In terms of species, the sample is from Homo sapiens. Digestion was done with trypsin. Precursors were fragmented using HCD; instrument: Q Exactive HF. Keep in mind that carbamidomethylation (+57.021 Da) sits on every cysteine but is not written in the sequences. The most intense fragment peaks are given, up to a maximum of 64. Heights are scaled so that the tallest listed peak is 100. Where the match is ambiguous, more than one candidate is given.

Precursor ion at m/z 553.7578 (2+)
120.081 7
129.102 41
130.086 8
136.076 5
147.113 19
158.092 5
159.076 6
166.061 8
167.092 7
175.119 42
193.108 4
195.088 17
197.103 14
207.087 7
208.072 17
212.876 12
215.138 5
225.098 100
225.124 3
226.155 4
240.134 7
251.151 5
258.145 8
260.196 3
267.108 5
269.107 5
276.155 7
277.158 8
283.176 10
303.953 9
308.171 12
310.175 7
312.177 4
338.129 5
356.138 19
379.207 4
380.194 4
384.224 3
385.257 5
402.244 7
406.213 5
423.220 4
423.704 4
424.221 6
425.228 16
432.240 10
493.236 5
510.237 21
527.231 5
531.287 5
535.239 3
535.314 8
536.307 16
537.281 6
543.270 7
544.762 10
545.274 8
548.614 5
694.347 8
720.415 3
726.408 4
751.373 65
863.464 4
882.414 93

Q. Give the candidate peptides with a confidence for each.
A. SHMGYEQVR
Estimated confidence: firm

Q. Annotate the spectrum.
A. 136.076 -> immonium Y, 158.092 -> y1-NH3+, 175.119 -> y1+, 197.103 -> a2+, 225.098 -> b2+, 269.107 -> internal HM, 338.129 -> b3-H2O+, 356.138 -> b3+, 402.244 -> y3+, 510.237 -> y8++, 531.287 -> y4+, 694.347 -> y5+, 751.373 -> y6+, 882.414 -> y7+